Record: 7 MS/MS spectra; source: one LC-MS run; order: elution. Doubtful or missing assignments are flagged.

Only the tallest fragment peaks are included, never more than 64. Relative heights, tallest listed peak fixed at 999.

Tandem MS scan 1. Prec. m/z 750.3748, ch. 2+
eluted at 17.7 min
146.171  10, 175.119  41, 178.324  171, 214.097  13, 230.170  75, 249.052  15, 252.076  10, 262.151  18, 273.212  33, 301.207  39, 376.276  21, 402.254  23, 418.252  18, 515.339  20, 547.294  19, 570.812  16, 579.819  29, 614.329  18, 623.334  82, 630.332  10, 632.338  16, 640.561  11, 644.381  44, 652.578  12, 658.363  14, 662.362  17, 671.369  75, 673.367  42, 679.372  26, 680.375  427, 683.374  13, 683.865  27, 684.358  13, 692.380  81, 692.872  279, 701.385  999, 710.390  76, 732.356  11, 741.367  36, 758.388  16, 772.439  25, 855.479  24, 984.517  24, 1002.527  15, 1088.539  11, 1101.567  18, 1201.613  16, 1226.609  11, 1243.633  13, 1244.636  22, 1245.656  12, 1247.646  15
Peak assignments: 175.119 -> y1, 262.151 -> y2, 418.252 -> y3, 547.294 -> y4, 301.207 -> b1, 402.254 -> b2, 515.339 -> b3, 644.381 -> b4, 772.439 -> b5, 630.332 -> y5-H3PO4, 758.388 -> y6-H3PO4, 1101.567 -> y9-H3PO4, 855.479 -> b6-H3PO4, 984.517 -> b7-H3PO4, 570.812 -> b8-H3PO4++, 614.329 -> b9-H3PO4++, 273.212 -> a1, 701.385 -> precursor-H3PO4++, 741.367 -> precursor-H2O++, 230.170 -> cleaved tag
Top hit: [TMT6plex]-ATLEQT[Phospho]ERSR
Confidence in the match: 98%
Theoretical neutral mass: 1498.7344 Da; Cleavages seen: 9 of 9; Measured neutral mass: 1498.735 Da

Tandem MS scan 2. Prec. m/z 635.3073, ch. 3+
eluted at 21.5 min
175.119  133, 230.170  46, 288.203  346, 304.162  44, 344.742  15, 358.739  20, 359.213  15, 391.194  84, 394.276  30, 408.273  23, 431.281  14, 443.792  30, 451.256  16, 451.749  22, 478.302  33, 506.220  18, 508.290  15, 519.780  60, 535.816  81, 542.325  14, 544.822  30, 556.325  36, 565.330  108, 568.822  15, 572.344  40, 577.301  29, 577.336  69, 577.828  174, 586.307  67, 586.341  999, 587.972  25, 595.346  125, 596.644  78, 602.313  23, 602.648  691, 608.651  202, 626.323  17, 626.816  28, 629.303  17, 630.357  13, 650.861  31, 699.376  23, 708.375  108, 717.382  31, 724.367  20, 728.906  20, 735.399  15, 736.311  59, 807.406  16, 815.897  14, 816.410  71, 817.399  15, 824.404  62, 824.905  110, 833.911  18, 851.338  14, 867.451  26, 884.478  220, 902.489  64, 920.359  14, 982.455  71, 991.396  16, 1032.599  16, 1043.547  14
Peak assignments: 175.119 -> y1, 391.194 -> y3, 506.220 -> y4, 736.311 -> y6, 851.338 -> y7, 359.213 -> b1, 358.739 -> b2++, 408.273 -> b3++, 443.792 -> b4++, 920.359 -> y8-H3PO4, 991.396 -> y9-H3PO4, 724.367 -> y11-H3PO4++, 478.302 -> b5-H3PO4++, 535.816 -> b6-H3PO4++, 586.341 -> b7-H3PO4++, 626.323 -> b7-H2O++, 626.816 -> b7-NH3++, 650.861 -> b8-H3PO4++, 708.375 -> b9-H3PO4++, 816.410 -> b11-H3PO4++, 602.648 -> precursor-H3PO4+++, 629.303 -> precursor-H2O+++, 230.170 -> cleaved tag
Top hit: [TMT6plex]-EK[TMT6plex]VAS[Phospho]DTEDTDR
Confidence in the match: 99%
Theoretical neutral mass: 1902.8978 Da; Cleavages seen: 9 of 11; Protein match: Arginine-glutamic acid dipeptide repeats protein (Rere, Q80TZ9); Protein's organism: Mus musculus; Measured neutral mass: 1902.900 Da

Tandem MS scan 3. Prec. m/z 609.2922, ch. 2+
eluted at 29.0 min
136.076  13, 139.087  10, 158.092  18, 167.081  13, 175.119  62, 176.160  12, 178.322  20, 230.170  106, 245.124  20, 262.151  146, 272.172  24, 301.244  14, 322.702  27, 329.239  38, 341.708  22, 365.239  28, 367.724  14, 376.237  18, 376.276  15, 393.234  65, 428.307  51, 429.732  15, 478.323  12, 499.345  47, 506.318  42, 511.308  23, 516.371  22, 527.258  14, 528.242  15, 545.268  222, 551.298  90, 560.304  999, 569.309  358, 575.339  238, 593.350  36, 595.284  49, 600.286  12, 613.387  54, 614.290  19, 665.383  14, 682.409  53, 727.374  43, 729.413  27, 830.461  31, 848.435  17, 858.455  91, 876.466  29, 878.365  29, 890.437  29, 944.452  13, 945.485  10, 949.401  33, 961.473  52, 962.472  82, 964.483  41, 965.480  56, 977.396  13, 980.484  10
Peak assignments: 175.119 -> y1, 262.151 -> y2, 545.268 -> y5, 393.234 -> b1, 506.318 -> b2, 158.092 -> y1-NH3, 245.124 -> y2-NH3, 527.258 -> y5-H2O, 528.242 -> y5-NH3, 614.290 -> y6-H3PO4, 727.374 -> y7-H3PO4, 575.339 -> b3-H3PO4, 729.413 -> b5-H3PO4, 858.455 -> b6-H3PO4, 945.485 -> b7-H3PO4, 365.239 -> a1, 478.323 -> a2, 560.304 -> precursor-H3PO4++, 600.286 -> precursor-H2O++, 136.076 -> imm Y, 230.170 -> cleaved tag
Top hit: [TMT6plex]-YLS[Phospho]PGESR
Confidence in the match: 98%
Theoretical neutral mass: 1216.5692 Da; Cleavages seen: 5 of 7; Protein match: Supervillin (Svil, Q8K4L3); Protein's organism: Mus musculus; Measured neutral mass: 1216.570 Da

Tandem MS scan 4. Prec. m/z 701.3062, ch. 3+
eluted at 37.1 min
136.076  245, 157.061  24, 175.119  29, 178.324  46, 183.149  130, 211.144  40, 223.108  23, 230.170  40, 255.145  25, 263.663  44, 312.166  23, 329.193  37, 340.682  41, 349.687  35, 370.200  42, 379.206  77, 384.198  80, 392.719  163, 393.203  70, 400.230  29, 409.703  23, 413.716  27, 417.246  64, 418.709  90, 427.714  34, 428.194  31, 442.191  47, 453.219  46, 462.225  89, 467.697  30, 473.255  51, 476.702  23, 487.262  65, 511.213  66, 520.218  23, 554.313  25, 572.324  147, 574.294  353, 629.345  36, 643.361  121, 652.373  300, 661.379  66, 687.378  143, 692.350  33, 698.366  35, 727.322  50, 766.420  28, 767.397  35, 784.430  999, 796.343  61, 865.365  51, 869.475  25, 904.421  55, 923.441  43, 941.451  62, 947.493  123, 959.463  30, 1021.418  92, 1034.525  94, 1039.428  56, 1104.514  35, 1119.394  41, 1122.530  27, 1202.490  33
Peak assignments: 175.119 -> y1, 329.193 -> y3, 400.230 -> y4, 487.262 -> y5, 574.294 -> y6, 687.378 -> y7, 784.430 -> y8, 392.719 -> y8++, 947.493 -> y9, 1034.525 -> y10, 727.322 -> b5, 255.145 -> y2-NH3, 312.166 -> y3-NH3, 766.420 -> y8-H2O, 767.397 -> y8-NH3, 473.255 -> b3-H3PO4, 572.324 -> b4-H3PO4, 629.345 -> b5-H3PO4, 796.343 -> b6-H3PO4, 183.149 -> PI-CO internal, 211.144 -> PI internal, 136.076 -> imm Y, 230.170 -> cleaved tag
Top hit: [TMT6plex]-SSS[Phospho]VGS[Phospho]SSSYPISSAGPR
Confidence in the match: 35%
Next best: [TMT6plex]-SS[Phospho]SVGS[Phospho]SSSYPISSAGPR (30%); [TMT6plex]-S[Phospho]SSVGS[Phospho]SSSYPISSAGPR (20%); [TMT6plex]-SSS[Phospho]VGSS[Phospho]SSYPISSAGPR (5%); something unlisted (10%)
Protein match: Plectin (Plec, Q9QXS1); Protein's organism: Mus musculus; Measured neutral mass: 2100.897 Da

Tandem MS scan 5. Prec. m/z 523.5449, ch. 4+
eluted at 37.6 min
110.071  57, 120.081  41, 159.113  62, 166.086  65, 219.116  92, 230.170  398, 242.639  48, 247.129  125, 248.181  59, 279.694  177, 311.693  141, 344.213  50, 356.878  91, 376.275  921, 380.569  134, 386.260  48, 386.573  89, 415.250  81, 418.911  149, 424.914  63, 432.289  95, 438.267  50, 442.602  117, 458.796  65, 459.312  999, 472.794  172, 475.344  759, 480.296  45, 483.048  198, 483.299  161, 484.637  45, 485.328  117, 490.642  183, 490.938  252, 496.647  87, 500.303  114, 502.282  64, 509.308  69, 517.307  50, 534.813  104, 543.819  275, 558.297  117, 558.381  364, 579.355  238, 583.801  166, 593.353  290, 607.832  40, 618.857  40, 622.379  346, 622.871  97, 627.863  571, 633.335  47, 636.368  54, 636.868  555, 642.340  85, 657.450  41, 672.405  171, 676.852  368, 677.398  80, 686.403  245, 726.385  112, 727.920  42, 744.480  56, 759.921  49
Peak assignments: 376.275 -> y1, 475.344 -> y2, 622.379 -> y3, 311.693 -> y3++, 344.213 -> b1, 415.250 -> b2, 502.282 -> b3, 509.308 -> b6++, 642.340 -> b8++, 558.381 -> y3-CH4SO, 279.694 -> y3-CH4SO++, 657.450 -> y4-CH4SO, 744.480 -> y5-CH4SO, 500.303 -> b6-H2O++, 543.819 -> b7-H3PO4++, 583.801 -> b7-H2O++, 593.353 -> b8-H3PO4++, 633.335 -> b8-H2O++, 636.868 -> b9-H3PO4++, 676.852 -> b9-H2O++, 686.403 -> b10-H3PO4++, 726.385 -> b10-H2O++, 759.921 -> b11-H3PO4++, 459.312 -> TK[TMT6plex] internal, 230.170 -> cleaved tag
Top hit: [TMT6plex]-NASGTK[TMT6plex]S[Phospho]VSVM[Oxidation]VK[TMT6plex]
Confidence in the match: 50%
Next best: [TMT6plex]-NASGT[Phospho]K[TMT6plex]SVSVM[Oxidation]VK[TMT6plex] (30%); [TMT6plex]-NAS[Phospho]GTK[TMT6plex]SVSVM[Oxidation]VK[TMT6plex] (15%)
Protein match: Titin (Ttn, A2ASS6); Protein's organism: Mus musculus; Measured neutral mass: 2090.150 Da

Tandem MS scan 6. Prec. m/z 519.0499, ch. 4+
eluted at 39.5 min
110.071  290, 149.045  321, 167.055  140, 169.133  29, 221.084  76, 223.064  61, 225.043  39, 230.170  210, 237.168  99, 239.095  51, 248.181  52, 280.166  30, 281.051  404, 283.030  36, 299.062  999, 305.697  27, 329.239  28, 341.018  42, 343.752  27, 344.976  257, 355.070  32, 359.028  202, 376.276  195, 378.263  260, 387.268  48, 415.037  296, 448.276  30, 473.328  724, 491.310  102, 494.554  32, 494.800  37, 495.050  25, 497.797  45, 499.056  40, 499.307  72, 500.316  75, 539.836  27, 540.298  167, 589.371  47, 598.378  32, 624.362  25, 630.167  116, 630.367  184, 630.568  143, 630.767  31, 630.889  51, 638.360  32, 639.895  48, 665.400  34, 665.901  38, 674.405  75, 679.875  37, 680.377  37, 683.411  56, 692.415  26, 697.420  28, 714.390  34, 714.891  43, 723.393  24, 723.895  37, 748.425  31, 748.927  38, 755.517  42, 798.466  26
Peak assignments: 376.276 -> y1, 473.328 -> y2, 237.168 -> y2++, 305.697 -> y3++, 697.420 -> y4, 798.466 -> y5, 497.797 -> y7++, 329.239 -> b1, 343.752 -> b2++, 540.298 -> b5++, 638.360 -> b7++, 755.517 -> b3-H3PO4, 378.263 -> b3-H3PO4++, 491.310 -> b5-H3PO4++, 539.836 -> b6-H3PO4++, 589.371 -> b7-H3PO4++, 639.895 -> b8-H3PO4++, 679.875 -> b8-H2O++, 683.411 -> b9-H3PO4++, 723.393 -> b9-H2O++, 494.554 -> precursor-H3PO4++++, 110.071 -> imm H, 230.170 -> cleaved tag, 680.377 -> b8-H2O++ iso1, 723.895 -> b9-H2O++ iso1
Top hit: [TMT6plex]-VK[TMT6plex]S[Phospho]PEPVTSHPK[TMT6plex]
Confidence in the match: 99%
Theoretical neutral mass: 2072.1640 Da; Cleavages seen: 8 of 11; Protein match: Titin (Ttn, A2ASS6); Protein's organism: Mus musculus; Measured neutral mass: 2072.170 Da

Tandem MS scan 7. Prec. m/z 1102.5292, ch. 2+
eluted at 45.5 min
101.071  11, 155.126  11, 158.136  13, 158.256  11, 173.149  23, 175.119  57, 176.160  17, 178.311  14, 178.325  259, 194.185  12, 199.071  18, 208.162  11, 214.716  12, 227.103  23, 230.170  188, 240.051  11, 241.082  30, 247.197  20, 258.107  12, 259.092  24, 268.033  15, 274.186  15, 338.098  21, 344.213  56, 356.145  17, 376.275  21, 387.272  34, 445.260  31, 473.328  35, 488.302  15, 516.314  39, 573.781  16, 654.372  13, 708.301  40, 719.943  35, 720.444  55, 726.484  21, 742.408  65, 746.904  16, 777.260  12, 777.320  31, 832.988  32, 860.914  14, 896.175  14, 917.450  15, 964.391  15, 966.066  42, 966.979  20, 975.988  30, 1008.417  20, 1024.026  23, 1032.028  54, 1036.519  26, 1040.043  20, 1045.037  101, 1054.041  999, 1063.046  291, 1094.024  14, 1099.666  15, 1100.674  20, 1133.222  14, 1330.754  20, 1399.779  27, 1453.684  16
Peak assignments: 175.119 -> y1, 274.186 -> y2, 387.272 -> y3, 516.314 -> y4, 742.408 -> y6, 1099.666 -> y7, 344.213 -> b1, 445.260 -> b2, 708.301 -> b4, 777.320 -> b5-H3PO4, 1094.024 -> precursor-NH3++, 230.170 -> cleaved tag, 1100.674 -> y7 iso1
Top hit: [TMT6plex]-NTC[Methylthio]NS[Phospho]TEK[TMT6plex]PEELVR
Confidence in the match: 70%
Next best: [TMT6plex]-NTC[Methylthio]NST[Phospho]EK[TMT6plex]PEELVR (20%)
Protein match: CapZ-interacting protein (Rcsd1, Q3UZA1); Protein's organism: Mus musculus; Measured neutral mass: 2203.044 Da

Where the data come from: Taxon: Mus musculus. Sample details: strain: C57BL/6J; material: quadriceps muscle; extract: TiO2 phosphopeptide enrichment (acetyl-lysine flow-through); sex: male; mixed groups: young, aged, aged + Corylin, pooled reference. The protease used was trypsin. Spectra were acquired on Orbitrap Fusion Lumos.